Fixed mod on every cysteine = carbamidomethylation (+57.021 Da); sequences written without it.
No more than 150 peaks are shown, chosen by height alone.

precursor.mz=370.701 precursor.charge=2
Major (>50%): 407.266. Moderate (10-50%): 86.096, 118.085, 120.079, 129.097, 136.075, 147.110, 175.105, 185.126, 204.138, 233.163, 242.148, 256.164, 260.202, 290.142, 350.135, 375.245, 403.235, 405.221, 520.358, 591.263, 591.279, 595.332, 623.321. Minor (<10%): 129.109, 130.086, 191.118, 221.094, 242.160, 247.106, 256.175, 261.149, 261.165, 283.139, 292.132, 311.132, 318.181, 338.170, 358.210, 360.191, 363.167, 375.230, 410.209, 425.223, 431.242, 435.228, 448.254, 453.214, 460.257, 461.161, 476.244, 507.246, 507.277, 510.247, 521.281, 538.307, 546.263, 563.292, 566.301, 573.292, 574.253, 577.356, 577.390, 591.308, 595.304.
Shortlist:
* LAAFYGV (prob. 98%)
Modifications: none | Share of listed intensity explained: 30% | Bond coverage: 5 of 6 | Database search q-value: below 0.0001
Peak annotations:
86.096: imm L/I
136.075: imm Y
120.079: imm F
256.164: b3
118.085: y1
175.105: y2
623.321: b6
403.235: b4
185.126: b2
338.170: y3
453.214: internal-AAFY
566.301: b5

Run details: Material from Homo sapiens was analysed. Deep proteome profiling of a human induced pluripotent stem cell line by single-shot LC-MS/MS on a two-meter monolithic silica C18 capillary column without prefractionation. there are no experimental groups. Recorded for this sample: strain: 414C2 induced pluripotent stem cell line; material: cells. The peptides come from proteins digested with trypsin. The instrument was TripleTOF 5600.